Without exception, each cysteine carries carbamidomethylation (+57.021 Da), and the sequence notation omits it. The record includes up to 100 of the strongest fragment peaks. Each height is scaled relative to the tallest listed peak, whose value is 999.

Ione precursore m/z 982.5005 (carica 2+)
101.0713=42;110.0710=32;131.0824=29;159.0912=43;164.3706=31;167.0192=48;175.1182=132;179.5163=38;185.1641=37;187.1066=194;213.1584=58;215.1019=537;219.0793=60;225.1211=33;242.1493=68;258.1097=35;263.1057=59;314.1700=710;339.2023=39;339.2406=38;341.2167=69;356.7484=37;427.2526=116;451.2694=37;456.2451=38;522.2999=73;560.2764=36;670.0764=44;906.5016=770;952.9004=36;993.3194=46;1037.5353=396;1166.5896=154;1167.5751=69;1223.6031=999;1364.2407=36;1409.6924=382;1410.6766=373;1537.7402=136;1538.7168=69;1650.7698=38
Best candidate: DVVLQWGEMPTSVAYIR
Conf.: secure, 99%
Mods: none | Formula: C89H138N22O26S | Intensity explained: 80% | Bond coverage: 11 of 16 | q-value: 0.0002 | Protein match: Mitogen-activated protein kinase kinase kinase kinase 4 (MAP4K4, O95819) | Protein positions: 1153-1169 | Organism: Homo sapiens | Measured neutral mass: 1962.986 Da
Ions assigned:
- 175.1182: y1
- 451.2694: y3
- 522.2999: y4
- 906.5016: y8
- 1037.5353: y9
- 1166.5896: y10
- 1223.6031: y11
- 1409.6924: y12
- 1537.7402: y13
- 215.1019: b2
- 314.1700: b3
- 427.2526: b4
- 187.1066: a2
- 185.1641: internal VL-CO
- 213.1584: internal VL
- 242.1493: internal LQ
- 341.2167: internal VLQ
- 456.2451: internal PTSVA
- 101.0713: imm. Q
- 159.0912: imm. W

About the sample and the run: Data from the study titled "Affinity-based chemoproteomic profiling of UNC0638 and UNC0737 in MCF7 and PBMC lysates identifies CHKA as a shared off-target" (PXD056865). The sample material stems from Homo sapiens. Sample details: strain: peripheral blood mononuclear cells; material: whole cell lysate; extract: affinity pull-down on immobilised UNC0965 (biotinylated UNC0638). enzyme=trypsin. MS/MS acquired on Q Exactive. Processing: isotope clusters collapsed and converted to charge 1; other peaks left as measured.